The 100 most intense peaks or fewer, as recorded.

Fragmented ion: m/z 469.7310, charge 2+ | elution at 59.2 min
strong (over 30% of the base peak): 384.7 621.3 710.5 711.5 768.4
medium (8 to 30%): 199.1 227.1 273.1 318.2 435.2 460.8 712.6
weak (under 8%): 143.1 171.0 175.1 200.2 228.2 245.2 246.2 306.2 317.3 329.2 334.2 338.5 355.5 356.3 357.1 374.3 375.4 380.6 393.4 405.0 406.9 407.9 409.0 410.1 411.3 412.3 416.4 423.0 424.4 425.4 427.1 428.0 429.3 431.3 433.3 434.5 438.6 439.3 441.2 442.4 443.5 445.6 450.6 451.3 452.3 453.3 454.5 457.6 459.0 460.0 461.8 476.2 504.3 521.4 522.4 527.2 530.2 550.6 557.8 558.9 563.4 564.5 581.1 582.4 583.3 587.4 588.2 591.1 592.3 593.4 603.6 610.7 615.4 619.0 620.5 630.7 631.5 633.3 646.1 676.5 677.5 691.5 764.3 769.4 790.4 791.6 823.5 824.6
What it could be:
1) GLFWEMR: 99%
Modifications: none
Chemical formula: C44H63N11O10S
Calculated monoisotopic mass: 937.4480 Da
Precursor error: -0.6 ppm
Matched intensity: 44%
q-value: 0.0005
Neutral mass: 937.447 Da
Residues the ladder does not order: none
Annotation: 175.1 is y1, 306.2 is y2, 435.2 is y3, 621.3 is y4, 768.4 is y5, 384.7 is y5 2+, 441.2 is y6 2+, 171.0 is b2, 318.2 is b3, 504.3 is b4, 633.3 is b5, 764.3 is b6, 143.1 is a2, 460.8 is parent-H2O 2+, 769.4 is y5 M+1

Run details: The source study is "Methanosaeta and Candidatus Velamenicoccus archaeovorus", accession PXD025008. Experimental condition: run type: fraction series; organism: Methanosaeta and Candidatus Velamenicoccus archaeovorus (enrichment culture); material: cells; medium: methanogenic medium with limonene as carbon source; fraction: gel slice 10. The sample was digested using trypsin. Instrument: LTQ Orbitrap Velos, CID. Fragment m/z values are accurate only to about 0.5.